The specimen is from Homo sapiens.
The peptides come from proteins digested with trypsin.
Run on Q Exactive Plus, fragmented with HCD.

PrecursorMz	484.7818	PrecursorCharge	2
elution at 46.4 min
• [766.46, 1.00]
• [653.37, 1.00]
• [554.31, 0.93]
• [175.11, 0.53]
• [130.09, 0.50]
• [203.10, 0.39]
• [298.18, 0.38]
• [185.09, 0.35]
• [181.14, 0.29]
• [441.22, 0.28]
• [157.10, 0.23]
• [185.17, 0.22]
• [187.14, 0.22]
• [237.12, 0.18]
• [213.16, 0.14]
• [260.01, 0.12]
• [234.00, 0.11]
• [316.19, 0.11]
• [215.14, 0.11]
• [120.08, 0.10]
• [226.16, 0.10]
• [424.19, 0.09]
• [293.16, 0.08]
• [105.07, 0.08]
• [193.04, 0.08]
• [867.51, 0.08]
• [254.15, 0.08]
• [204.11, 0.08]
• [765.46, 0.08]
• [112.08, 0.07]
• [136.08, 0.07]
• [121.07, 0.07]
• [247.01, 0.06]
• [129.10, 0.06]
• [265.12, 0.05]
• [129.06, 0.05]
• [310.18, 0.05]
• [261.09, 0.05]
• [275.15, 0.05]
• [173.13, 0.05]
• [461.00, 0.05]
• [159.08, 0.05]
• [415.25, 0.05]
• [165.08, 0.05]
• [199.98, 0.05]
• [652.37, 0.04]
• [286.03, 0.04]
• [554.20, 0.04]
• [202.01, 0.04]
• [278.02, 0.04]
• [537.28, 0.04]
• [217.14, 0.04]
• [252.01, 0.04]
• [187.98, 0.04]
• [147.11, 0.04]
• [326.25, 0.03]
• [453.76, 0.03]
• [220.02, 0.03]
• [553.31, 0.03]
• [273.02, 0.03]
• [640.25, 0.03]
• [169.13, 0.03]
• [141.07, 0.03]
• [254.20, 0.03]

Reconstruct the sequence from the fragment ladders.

The precursor's neutral mass is 967.549 Da, given m/z 484.7818 and charge 2+.

y series, reading in from the C-terminus, initial value water plus a proton (19.018):
y1 181.14: +162.12 = R(+6.02)
y2 310.18: +129.04 = E
y3 441.22: +131.04 = M
y4 554.31: +113.09 = L/I
y5 653.37: +99.06 = V
y6 766.46: +113.09 = L/I
y7 867.51: +101.05 = T
Taking the last y ion from MH+ leaves 101.05 = T

The b-ion series, read from the N-terminus, with a start of 1.007 (one proton):
b2 203.10: +202.09 = a mass that would fit A + M, or C + V, or T + T
b3 316.19: +113.09 = L/I
b4 415.25: +99.06 = V

Peptide match TTLVIMER[+6.0201]; calc. mass 967.547 Da. The mass differences alone cannot distinguish L from I.

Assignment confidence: 99%
Identified fragments:
y1 181.14
y2 310.18
y3 441.22
y4 554.31
y5 653.37
y6 766.46
y7 867.51
b2 203.10
b3 316.19
b4 415.25
y2-NH3 293.16
y3-NH3 424.19
y4-NH3 537.28
b2-H2O 185.09
b3-H2O 298.18
a2 175.11
internal LV-CO 185.17
internal TL-CO 187.14
internal LV 213.16
internal TL 215.14
internal ME 261.09
internal LVI 326.25
b2 iso1 204.11